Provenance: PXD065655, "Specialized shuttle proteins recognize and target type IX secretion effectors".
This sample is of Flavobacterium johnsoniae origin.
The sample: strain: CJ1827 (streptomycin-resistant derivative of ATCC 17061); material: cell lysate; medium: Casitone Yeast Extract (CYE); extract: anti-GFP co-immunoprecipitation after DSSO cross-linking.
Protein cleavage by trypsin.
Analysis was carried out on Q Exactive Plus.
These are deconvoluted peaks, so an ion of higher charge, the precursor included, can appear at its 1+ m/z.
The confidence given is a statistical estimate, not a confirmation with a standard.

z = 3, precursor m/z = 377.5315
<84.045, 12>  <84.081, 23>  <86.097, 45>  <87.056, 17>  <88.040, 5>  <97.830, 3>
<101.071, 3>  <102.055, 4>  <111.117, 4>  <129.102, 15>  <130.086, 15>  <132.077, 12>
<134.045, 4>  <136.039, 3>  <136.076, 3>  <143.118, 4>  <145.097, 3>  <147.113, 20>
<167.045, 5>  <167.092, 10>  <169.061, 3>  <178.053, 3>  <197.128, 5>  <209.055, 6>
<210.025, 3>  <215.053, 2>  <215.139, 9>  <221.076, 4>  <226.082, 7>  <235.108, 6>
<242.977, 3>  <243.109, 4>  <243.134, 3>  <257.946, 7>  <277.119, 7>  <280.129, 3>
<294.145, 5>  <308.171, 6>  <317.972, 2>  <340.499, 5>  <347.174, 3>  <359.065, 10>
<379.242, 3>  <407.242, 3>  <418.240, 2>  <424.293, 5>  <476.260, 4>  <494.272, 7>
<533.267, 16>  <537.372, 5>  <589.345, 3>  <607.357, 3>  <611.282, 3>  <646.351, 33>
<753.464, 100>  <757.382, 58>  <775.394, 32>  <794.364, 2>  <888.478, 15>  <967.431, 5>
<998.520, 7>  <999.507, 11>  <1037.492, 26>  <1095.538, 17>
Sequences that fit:
1) NQLELDRDK | 0.99
Mods: none | Molecular formula: C46H79N15O18 | Theoretical neutral mass: 1129.5728 Da | Precursor error: -0.1 ppm | Intensity explained: 53% | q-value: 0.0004 | Order not fixed by the main ion series: N1-Q2, R7-D8
Peak labels: 147.113 is y1 | 418.240 is y3 | 533.267 is y4 | 646.351 is y5 | 775.394 is y6 | 888.478 is y7 | 243.109 is b2 | 129.102 is y1-H2O | 130.086 is y1-NH3 | 757.382 is y6-H2O | 998.520 is y8-H2O | 999.507 is y8-NH3 | 226.082 is b2-NH3 | 87.056 is a1 | 215.139 is internal LE-CO | 243.134 is internal LE | 84.045 is immonium E-H2O | 84.081 is immonium K-NH3 | 86.097 is immonium L/I | 88.040 is immonium D | 101.071 is immonium Q | 102.055 is immonium E